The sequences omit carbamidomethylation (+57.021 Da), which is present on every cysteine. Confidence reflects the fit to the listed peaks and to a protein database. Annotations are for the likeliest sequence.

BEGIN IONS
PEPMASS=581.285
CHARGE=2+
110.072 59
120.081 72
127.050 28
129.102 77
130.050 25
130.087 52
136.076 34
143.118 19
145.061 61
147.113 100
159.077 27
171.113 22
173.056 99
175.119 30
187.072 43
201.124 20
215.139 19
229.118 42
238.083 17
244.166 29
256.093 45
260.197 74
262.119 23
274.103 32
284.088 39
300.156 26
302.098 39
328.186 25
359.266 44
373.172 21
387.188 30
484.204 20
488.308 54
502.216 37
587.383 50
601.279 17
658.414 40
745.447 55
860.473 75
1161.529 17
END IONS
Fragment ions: 147.113: y1, 260.197: y2, 359.266: y3, 488.308: y4, 587.383: y5, 658.414: y6, 745.447: y7, 860.473: y8, 173.056: b2, 302.098: b3, 129.102: y1-H2O, 130.087: y1-NH3, 284.088: b3-H2O, 145.061: a2, 274.103: a3, 143.118: internal AV-CO, 159.077: internal SA, 171.113: internal AV, 187.072: internal GE, 201.124: internal VE-CO, 229.118: internal VE, 300.156: internal AVE, 328.186: internal VEV, 373.172: internal DSAV, 387.188: internal SAVE
Peptide matches:
  DGEDSAVEVLK: 0.99
Monoisotopic mass: 1160.5561 Da; Matched intensity: 71%; Order not fixed by the main ion series: D1-G2

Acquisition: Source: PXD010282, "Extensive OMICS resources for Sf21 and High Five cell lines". Organisms in this study: Spodoptera frugiperda and Trichoplusia ni. Experimental condition: strain: Sf21; material: cells; extract: tryptic peptides, high pH reversed-phase prefractionated; method: MaxQuant Andromeda peak list, HCD FTMS. The protease here was trypsin. Fragment m/z values are singly charged equivalents where a charge could be assigned, and as recorded otherwise.